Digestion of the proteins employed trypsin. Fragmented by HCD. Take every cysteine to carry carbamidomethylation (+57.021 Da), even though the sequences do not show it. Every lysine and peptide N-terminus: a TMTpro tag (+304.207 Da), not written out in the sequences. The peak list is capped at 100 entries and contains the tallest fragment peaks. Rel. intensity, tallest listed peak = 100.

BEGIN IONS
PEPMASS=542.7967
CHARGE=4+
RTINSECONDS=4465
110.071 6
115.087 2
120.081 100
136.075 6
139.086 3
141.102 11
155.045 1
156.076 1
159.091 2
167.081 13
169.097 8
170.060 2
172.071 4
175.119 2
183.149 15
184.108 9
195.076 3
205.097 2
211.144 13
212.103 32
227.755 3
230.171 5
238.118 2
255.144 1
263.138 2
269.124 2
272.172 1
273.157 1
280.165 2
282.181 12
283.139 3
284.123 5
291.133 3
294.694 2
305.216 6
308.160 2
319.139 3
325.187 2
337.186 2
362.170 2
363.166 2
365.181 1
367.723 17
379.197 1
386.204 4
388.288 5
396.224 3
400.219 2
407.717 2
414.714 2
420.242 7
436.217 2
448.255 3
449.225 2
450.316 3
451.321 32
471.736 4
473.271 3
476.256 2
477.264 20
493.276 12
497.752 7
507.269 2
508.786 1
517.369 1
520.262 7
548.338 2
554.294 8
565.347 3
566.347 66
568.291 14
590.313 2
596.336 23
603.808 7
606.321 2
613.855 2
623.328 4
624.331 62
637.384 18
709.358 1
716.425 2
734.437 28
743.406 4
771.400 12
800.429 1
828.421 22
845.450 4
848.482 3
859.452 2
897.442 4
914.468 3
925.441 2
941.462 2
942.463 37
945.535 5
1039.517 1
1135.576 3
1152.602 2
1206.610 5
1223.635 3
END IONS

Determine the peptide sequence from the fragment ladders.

The precursor at m/z 542.7967 with charge 4+ has a neutral mass of 2167.158 Da.

y series, reading in from the C-terminus, initial value water plus a proton (19.018):
y1 451.321: +432.303 = K(+304.21)
y2 566.347: +115.026 = D
y3 637.384: +71.037 = A
y4 734.437: +97.053 = P
y5 848.482: +114.045 = N
y6 945.535: +97.053 = P
Last y -> MH+ (whole peptide): 1222.63 = an open gap

b-ion ladder, read starting at the N-terminus, from a single proton (1.007):
b1 420.242: +419.235 = D with the terminal +304.21
b2 477.264: +57.022 = G
b3 624.331: +147.067 = F
b4 771.400: +147.069 = F
b5 828.421: +57.021 = G
b6 942.463: +114.042 = N
b7 1039.517: +97.054 = P
b8 1152.602: +113.085 = L/I
b9 1223.635: +71.033 = A

Sequence matched: DGFFGNPLAPNPADK (theoretical mass 2167.156 Da). Telling L from I takes more than these masses.

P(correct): 99%
Annotated peaks:
F immonium: 120.081
internal-AP-CO: 141.102
internal-AP: 169.097
internal-GN: 172.071
internal-PL-CO: 183.149
internal-NP-CO: 184.108
internal-GF: 205.097
internal-PL: 211.144
internal-NP: 212.103
internal-GNP: 269.124
internal-PLA: 282.181
internal-APN: 283.139
internal-PAD: 284.123
intact tag: 305.216
internal-FGN: 319.139
internal-NPL: 325.187
y4 2+: 367.723
internal-NPLA: 396.224
b1: 420.242
y1: 451.321
y6 2+: 473.271
b2: 477.264
internal-PLAPN: 493.276
y7 2+: 508.786
y2-H2O: 548.338
y2: 566.347
a3: 596.336
b3-H2O: 606.321
y9 2+: 613.855
b3: 624.331
y3: 637.384
y4-H2O: 716.425
y4: 734.437
a4: 743.406
b4: 771.400
a5: 800.429
b5: 828.421
y5: 848.482
a6: 914.468
b6-NH3: 925.441
b6: 942.463
y6: 945.535
b7: 1039.517
b8-NH3: 1135.576
b8: 1152.602
b9-NH3: 1206.610
b9: 1223.635